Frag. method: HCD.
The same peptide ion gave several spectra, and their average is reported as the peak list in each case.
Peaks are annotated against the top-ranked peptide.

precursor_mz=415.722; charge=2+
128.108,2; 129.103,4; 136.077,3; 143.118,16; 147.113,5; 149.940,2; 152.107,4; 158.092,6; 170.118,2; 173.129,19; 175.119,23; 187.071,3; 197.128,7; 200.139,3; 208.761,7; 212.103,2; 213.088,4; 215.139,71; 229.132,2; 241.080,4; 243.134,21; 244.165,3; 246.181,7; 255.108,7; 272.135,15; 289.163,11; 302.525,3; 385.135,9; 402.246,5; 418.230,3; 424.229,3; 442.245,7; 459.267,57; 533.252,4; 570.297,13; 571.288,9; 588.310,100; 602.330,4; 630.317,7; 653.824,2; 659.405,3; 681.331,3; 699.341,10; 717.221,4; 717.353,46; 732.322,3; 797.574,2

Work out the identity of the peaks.
175.119 → y1 +R
289.163 → y2 +N
402.246 → y3 +L
459.267 → y4 +G
588.310 → y5 +E
717.353 → y6 +E
243.134 → b2 +LE
158.092 → y1-NH3
272.135 → y2-NH3
442.245 → y4-NH3
570.297 → y5-H2O
571.288 → y5-NH3
699.341 → y6-H2O
215.139 → a2
187.071 → internal-EG

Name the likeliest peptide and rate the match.
LEEGLNR [0.99]

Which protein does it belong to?
L(+)-tartrate dehydratase subunit alpha (ttdA, P05847), residues 234 to 240.

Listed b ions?
b2.